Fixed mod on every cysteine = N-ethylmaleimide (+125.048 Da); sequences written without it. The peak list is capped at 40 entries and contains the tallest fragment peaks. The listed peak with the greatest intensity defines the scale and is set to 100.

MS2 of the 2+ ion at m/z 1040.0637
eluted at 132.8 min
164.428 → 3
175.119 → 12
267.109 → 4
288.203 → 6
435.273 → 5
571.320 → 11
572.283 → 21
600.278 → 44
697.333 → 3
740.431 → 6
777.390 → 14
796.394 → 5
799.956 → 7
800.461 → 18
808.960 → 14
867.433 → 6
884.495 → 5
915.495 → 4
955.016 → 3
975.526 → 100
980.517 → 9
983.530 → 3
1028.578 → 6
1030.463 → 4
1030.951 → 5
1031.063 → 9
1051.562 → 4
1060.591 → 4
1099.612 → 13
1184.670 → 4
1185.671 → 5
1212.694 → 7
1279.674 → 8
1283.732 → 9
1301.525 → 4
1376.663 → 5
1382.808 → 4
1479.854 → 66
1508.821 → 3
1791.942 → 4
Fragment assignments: 175.119 = y1, 267.109 = internal-EH, 288.203 = y2, 571.320 = y5, 572.283 = a5, 600.278 = b5, 697.333 = b6, 740.431 = y14++, 796.394 = b7, 799.956 = y15-H2O++, 800.461 = y7, 808.960 = y15++, 867.433 = b8, 915.495 = y8, 955.016 = y17++, 980.517 = b9, 983.530 = y18++, 1028.578 = y9, 1031.063 = prec-H2O++, 1051.562 = b10, 1099.612 = y10, 1212.694 = y11, 1279.674 = b12, 1283.732 = y12, 1382.808 = y13, 1479.854 = y14, 1508.821 = b14, 1791.942 = b17
Proposed peptide: LGYEHPVAIALDTKGPEIR, probability 99%
PTMs: none
Molecular formula: C94H151N25O28
Error: -1.5 ppm
Share of listed intensity explained: 66%
Bonds covered: 14 of 18
Protein match: Pyruvate kinase (Pyk, O62619)
Residues: 105-123

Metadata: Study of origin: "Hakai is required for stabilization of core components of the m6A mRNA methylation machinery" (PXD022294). In terms of species, the sample is from Drosophila melanogaster. Sample conditions: strain: S2R+; material: cells; genotype: control knockdown (lacZ dsRNA). The digestion used trypsin. The spectra come from Q Exactive Plus, and fragmentation was by HCD.